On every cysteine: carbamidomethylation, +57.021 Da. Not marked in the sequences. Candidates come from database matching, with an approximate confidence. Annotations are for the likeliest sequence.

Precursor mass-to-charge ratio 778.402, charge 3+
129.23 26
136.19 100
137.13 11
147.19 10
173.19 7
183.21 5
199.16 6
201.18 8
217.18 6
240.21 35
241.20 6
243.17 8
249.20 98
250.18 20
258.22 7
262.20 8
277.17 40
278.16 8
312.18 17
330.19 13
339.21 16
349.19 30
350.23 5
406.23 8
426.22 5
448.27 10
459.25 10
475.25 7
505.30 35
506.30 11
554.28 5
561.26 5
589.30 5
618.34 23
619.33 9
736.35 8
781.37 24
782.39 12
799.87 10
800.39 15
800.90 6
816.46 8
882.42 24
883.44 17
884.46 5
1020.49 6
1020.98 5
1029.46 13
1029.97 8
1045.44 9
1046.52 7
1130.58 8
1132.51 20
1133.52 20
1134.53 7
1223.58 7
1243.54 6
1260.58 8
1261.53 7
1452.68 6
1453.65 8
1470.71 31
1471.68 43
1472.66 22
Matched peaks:
- 147.19: y(1)
- 262.20: y(2)
- 349.19: y(3)
- 448.27: y(4)
- 505.30: y(5)
- 618.34: y(6)
- 781.37: y(7)
- 882.42: y(8)
- 1045.44: y(9)
- 1132.51: y(10)
- 1260.58: y(11)
- 1470.71: y(13)
- 736.35: y(13)²⁺
- 800.39: y(14)²⁺
- 1029.46: y(18)²⁺
- 277.17: b(2)
- 406.23: b(3)
- 1243.54: y(11)-NH3
- 1452.68: y(13)-H2O
- 475.25: b(4)-H2O
- 589.30: b(5)-NH3
- 249.20: a(2)
- 136.19: imm. Y
- 350.23: y(3) iso1
- 506.30: y(5) iso1
- 619.33: y(6) iso1
- 782.39: y(7) iso1
- 883.44: y(8) iso1
- 1046.52: y(9) iso1
- 1261.53: y(11) iso1
Potential peptides: {"YLESIEKPLQSYTYLGVSDK": "99%"}
PTMs: none | Monoisotopic mass: 2332.1838 Da | Matched intensity: 61% | Cleavages seen: 15 of 19 | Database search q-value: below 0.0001 | Source protein: Transketolase-like (Tery_0721, Q118C1) | Position in protein: 297-316 | Taxon: Trichodesmium erythraeum | Residues whose order the peaks leave open: Y1-L2, S4-E6, P8-L9

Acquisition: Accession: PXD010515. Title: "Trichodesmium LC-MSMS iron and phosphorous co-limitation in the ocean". Sample species: Trichodesmium erythraeum IMS101. Experimental condition: strain: IMS101. The proteins were cleaved with trypsin. Spectra from Orbitrap Fusion. Fragment m/z values are accurate only to about 0.5.